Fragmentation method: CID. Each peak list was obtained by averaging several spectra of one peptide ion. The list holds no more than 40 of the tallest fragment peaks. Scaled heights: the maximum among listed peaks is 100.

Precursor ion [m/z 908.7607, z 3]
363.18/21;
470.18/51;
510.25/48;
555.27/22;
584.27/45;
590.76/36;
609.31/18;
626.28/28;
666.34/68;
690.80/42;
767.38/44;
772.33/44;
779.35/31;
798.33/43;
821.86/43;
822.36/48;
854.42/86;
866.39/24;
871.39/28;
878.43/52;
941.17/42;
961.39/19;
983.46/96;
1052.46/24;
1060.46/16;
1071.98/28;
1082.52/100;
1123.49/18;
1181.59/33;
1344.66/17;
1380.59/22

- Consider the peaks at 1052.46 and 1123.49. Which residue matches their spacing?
  The peaks are 71.03 apart, matching alanine (A) with residue mass 71.04.

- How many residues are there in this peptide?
  Peptide length = 25 residues.

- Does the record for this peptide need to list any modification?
  No, none.

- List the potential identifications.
  NPEEIPWGEAGAEYVVESTGVFTDK
Estimated probability: 0.99
Also possible: none

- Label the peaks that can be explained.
  363.18: y3 | 510.25: y4 | 609.31: y5 | 666.34: y6 | 767.38: y7 | 854.42: y8 | 983.46: y9 | 1082.52: y10 | 1181.59: y11 | 1344.66: y12 | 470.18: b4 | 866.39: b7 | 1052.46: b9 | 1123.49: b10 | 1380.59: b13

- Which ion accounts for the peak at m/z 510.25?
  The signal at m/z 510.25 is annotated y4: the last 4 residues (FTDK), charge 1+.